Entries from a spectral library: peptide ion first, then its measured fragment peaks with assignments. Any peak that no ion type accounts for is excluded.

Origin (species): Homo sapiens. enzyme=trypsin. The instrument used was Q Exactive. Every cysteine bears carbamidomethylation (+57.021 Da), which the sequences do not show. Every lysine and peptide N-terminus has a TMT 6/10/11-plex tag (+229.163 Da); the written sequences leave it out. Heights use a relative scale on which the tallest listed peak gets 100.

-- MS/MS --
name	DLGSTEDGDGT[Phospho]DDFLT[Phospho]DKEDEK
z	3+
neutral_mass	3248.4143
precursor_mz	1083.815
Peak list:
m/z: 230.169; Int: 100 = whole tag
m/z: 345.196; Int: 55 = b1
m/z: 376.274; Int: 39 = y1
m/z: 505.316; Int: 33 = y2
m/z: 947.446; Int: 23 = b7
m/z: 553.824; Int: 21 = y5^2+
m/z: 782.930; Int: 20 = y9-H3PO4^2+
m/z: 515.301; Int: 15 = b3
m/z: 1119.493; Int: 15 = b9
m/z: 458.280; Int: 12 = b2
m/z: 840.441; Int: 11 = y10-H3PO4^2+
m/z: 749.387; Int: 10 = y4
m/z: 602.330; Int: 10 = b4
m/z: 832.424; Int: 9 = b6
m/z: 487.305; Int: 9 = a3
m/z: 620.342; Int: 9 = y3
m/z: 430.285; Int: 8 = a2
m/z: 611.338; Int: 7 = y6^2+
m/z: 685.373; Int: 7 = b5-H2O
m/z: 703.379; Int: 6 = b5
m/z: 652.857; Int: 6 = y7-H3PO4^2+
m/z: 574.338; Int: 5 = a4
m/z: 1106.644; Int: 5 = y5
m/z: 1004.477; Int: 4 = b8
m/z: 120.080; Int: 4 = F immonium
Confidence: 0.99

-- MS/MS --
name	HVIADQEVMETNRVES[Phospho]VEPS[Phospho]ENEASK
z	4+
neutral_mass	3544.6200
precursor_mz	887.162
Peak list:
m/z: 463.306; Int: 100 = y2
m/z: 230.170; Int: 96 = whole tag
m/z: 534.344; Int: 92 = y3
m/z: 367.228; Int: 70 = b1
m/z: 466.296; Int: 68 = b2
m/z: 376.275; Int: 53 = y1
m/z: 579.380; Int: 51 = b3
m/z: 765.444; Int: 46 = b5
m/z: 663.386; Int: 29 = y4
m/z: 1139.570; Int: 23 = b18-H3PO4^2+
m/z: 1022.543; Int: 22 = b7
m/z: 777.429; Int: 21 = y5
m/z: 1025.512; Int: 21 = b16-H3PO4^2+
m/z: 650.417; Int: 21 = b4
m/z: 511.776; Int: 20 = b7^2+
m/z: 339.234; Int: 16 = a1
m/z: 244.092; Int: 14 = internal DQ
m/z: 383.225; Int: 14 = b5^2+
m/z: 1072.543; Int: 12 = y8-H3PO4
m/z: 645.375; Int: 12 = y4-H2O
m/z: 438.302; Int: 12 = a2
m/z: 1075.545; Int: 11 = b17-H3PO4^2+ 13C
m/z: 893.501; Int: 11 = b6
m/z: 991.504; Int: 9 = b15^2+ 13C
m/z: 1121.614; Int: 9 = b8
m/z: 975.492; Int: 8 = y7-H3PO4
m/z: 877.450; Int: 8 = b13^2+ 13C
m/z: 447.255; Int: 8 = b6^2+
m/z: 991.000; Int: 7 = b15^2+
m/z: 315.129; Int: 6 = internal ADQ
m/z: 536.777; Int: 6 = y8-H3PO4^2+
m/z: 876.949; Int: 6 = b13^2+
m/z: 110.071; Int: 6 = H immonium
m/z: 760.404; Int: 5 = y5-NH3
m/z: 1075.047; Int: 5 = b17-H3PO4^2+
m/z: 1252.656; Int: 5 = b9
m/z: 325.713; Int: 5 = b4^2+
Confidence: 0.98